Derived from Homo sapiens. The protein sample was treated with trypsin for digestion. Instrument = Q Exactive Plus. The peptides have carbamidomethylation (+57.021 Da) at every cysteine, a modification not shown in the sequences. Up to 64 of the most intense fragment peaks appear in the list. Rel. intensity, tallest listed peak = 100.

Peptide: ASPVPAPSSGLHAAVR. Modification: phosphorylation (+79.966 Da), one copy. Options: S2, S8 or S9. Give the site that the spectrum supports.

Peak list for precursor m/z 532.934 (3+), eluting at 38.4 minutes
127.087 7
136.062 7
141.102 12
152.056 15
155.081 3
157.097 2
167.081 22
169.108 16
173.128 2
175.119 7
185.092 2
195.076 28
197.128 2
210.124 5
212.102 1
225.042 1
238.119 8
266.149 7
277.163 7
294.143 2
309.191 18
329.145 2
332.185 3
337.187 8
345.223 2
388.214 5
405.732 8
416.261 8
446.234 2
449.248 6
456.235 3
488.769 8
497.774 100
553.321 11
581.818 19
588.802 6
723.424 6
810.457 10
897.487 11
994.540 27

The modification sits at S2, so the peptide is AS[+79.9663]PVPAPSSGLHAAVR. Ion evidence (y_10++ at 497.774, y_12++ at 581.818 and y_10 at 994.540) fits S2, not S8. Modification at S2 explains y_10++ at 497.774, y_12++ at 581.818 and y_10 at 994.540; modification at S9 does not.

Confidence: very strong
What each peak is: 175.119 [y_1] | 345.223 [y_3] | 416.261 [y_4] | 553.321 [y_5] | 277.163 [y_5++] | 723.424 [y_7] | 810.457 [y_8] | 405.732 [y_8++] | 897.487 [y_9] | 449.248 [y_9++] | 994.540 [y_10] | 497.774 [y_10++] | 581.818 [y_12++] | 488.769 [y_10-H2O++] | 238.119 [b_3-H3PO4] | 337.187 [b_4-H3PO4] | 157.097 [int. PS-CO] | 167.081 [int. PS-H2O] | 185.092 [int. PS] | 197.128 [int. PV] | 266.149 [int. PAP] | 329.145 [int. PSSG]